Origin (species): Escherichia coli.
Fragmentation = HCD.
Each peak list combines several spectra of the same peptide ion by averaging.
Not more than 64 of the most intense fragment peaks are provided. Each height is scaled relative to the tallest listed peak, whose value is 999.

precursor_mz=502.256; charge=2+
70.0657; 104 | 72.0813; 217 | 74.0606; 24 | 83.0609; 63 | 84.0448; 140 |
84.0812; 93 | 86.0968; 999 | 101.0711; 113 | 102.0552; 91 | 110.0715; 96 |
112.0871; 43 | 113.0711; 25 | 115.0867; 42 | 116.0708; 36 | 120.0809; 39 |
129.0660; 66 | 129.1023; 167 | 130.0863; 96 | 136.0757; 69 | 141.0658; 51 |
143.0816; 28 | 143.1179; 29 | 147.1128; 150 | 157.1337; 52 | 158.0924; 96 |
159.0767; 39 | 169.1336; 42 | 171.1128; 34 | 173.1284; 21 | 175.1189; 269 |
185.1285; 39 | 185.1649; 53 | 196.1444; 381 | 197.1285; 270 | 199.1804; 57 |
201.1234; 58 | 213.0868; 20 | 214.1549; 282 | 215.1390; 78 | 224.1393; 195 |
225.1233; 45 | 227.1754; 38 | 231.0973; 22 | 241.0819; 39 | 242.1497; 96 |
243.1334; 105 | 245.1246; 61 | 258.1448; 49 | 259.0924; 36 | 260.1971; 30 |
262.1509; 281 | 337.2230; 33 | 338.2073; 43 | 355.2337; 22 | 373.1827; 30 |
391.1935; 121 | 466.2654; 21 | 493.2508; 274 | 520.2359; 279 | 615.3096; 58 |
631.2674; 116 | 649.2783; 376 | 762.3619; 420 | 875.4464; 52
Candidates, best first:
* QLLEEESR [near certain]
Chemical formula: C41H70N12O17; Calculated monoisotopic mass: 1002.4982 Da; From protein: Inner membrane protein YqjE (yqjE, P64585); Residues: 125-132; Protein's organism: Escherichia coli; Stretches of unproven order: none
Peak assignments: 175.1189 y1, 262.1509 y2, 391.1935 y3, 520.2359 y4, 649.2783 y5, 762.3619 y6, 875.4464 y7, 242.1497 b2, 355.2337 b3, 158.0924 y1-NH3, 245.1246 y2-NH3, 373.1827 y3-H2O, 631.2674 y5-H2O, 224.1393 b2-H2O, 225.1233 b2-NH3, 337.2230 b3-H2O, 338.2073 b3-NH3, 466.2654 b4-H2O, 101.0711 a1, 214.1549 a2, 493.2508 prec-H2O^2, 199.1804 int. LL-CO, 215.1390 int. LE-CO, 227.1754 int. LL, 231.0973 int. EE-CO, 241.0819 int. EE-H2O, 243.1334 int. LE, 259.0924 int. EE, 84.0448 E-H2O immonium, 86.0968 L/I immonium, 102.0552 E immonium, 112.0871 R-NH3 immonium